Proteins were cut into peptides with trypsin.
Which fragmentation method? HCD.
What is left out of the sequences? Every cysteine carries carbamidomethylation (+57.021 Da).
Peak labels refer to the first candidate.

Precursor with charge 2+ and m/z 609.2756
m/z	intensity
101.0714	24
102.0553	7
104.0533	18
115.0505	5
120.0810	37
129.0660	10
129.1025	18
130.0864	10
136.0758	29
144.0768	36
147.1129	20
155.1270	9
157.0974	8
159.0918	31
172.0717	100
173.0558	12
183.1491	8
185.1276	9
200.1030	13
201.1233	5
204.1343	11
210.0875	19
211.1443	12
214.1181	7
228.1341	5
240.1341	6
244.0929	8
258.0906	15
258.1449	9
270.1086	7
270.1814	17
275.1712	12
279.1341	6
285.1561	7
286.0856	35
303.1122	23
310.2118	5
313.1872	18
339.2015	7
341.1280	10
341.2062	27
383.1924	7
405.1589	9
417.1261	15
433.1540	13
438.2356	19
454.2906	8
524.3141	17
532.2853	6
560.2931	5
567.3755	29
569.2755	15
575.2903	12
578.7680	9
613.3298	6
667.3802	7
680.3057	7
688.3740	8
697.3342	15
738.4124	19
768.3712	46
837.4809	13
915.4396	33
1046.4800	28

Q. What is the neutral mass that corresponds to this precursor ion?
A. 1216.537 Da, the result of (m/z minus 1.00728) times 2.

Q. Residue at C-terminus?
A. Lysine, written K.

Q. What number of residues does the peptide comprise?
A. 9 residues long.

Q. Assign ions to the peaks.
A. immonium Q = 101.0714; immonium M = 104.0533; immonium F = 120.0810; y1-H2O = 129.1025; y1-NH3 = 130.0864; immonium Y = 136.0758; a1 = 144.0768; y1 = 147.1129; b1 = 172.0717; int(AQ) = 200.1030; y2-NH3 = 258.1449; y2 = 275.1712; b2-NH3 = 286.0856; b2 = 303.1122; b3-NH3 = 433.1540; y3 = 438.2356; y4 = 569.2755; y5-NH3 = 680.3057; y5 = 697.3342; y6 = 768.3712; y7 = 915.4396; y8 = 1046.4800

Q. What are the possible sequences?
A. [+43.0058]-QMFAQMYQK (secure)

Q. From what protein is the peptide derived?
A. Annexin A7 (ANXA7, P20073), residues 456 to 464.

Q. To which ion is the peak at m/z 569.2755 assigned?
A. The m/z 569.2755 peak is y4, meaning the last 4 residues (MYQK), charge 1+.

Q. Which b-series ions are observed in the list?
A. b1 and b2.

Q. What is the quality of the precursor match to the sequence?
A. m/z calculated: 609.2757. Resulting error: -0.2 ppm.